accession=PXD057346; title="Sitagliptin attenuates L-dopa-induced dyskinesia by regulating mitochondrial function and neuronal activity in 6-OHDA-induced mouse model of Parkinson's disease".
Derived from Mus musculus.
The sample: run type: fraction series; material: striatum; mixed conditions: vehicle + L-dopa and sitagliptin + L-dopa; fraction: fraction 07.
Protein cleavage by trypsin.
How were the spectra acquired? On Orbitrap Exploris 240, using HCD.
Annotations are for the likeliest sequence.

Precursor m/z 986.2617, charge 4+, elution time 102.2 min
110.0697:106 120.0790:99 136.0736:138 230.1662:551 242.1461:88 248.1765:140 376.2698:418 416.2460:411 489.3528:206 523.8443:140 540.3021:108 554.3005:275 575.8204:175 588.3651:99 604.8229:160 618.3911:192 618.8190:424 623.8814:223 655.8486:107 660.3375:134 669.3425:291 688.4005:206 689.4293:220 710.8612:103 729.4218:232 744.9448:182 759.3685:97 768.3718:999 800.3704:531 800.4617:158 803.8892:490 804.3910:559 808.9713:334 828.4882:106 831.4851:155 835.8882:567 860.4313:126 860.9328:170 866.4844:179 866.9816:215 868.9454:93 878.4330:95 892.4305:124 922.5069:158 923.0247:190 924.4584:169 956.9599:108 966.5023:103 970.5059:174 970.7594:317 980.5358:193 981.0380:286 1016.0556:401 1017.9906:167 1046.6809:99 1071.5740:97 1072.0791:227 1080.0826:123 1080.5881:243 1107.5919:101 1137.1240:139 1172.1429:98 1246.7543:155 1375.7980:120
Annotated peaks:
376.2698,y1
489.3528,y2
618.3911,y3
689.4293,y4
1046.6809,y5
523.8443,y5^2
588.3651,y6^2
1246.7543,y7
623.8814,y7^2
1375.7980,y8
688.4005,y8^2
744.9448,y9^2
808.9713,y10^2
866.4844,y11^2
923.0247,y12^2
980.5358,y13^2
1016.0556,y14^2
1080.0826,y15^2
1172.1429,y17^2
831.4851,b3
416.2460,b3^2
1107.5919,b5
554.3005,b5^2
618.8190,b6^2
669.3425,b7^2
800.3704,b9^2
835.8882,b10^2
892.4305,b11^2
800.4617,y10-17^2
1071.5740,y15-17^2
660.3375,b7-18^2
242.1461,internal LQ
120.0790,immonium F
230.1662,cleaved tag
866.9816,y11^2 M+1
981.0380,y13^2 M+1
1072.0791,y15-17^2 M+1
1080.5881,y15^2 M+1
Matches:
- [+229.1629]-EK[+229.1629]DFEETM[+15.9949]DALQADIDQLEAEK[+229.1629]AELK[+229.1629]	confident, 99%
Modifications: a TMT 6/10/11-plex tag on the N-terminus, a TMT 6/10/11-plex tag on K2, oxidation on M8, a TMT 6/10/11-plex tag on K22 and a TMT 6/10/11-plex tag on K26
Calculated mass: 3941.0639 Da
Backbone bonds with an ion: 21 of 25
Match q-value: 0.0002
Protein's organism: Mus musculus
Residues whose order the peaks leave open: E1-D3, F4-E5, M8-D9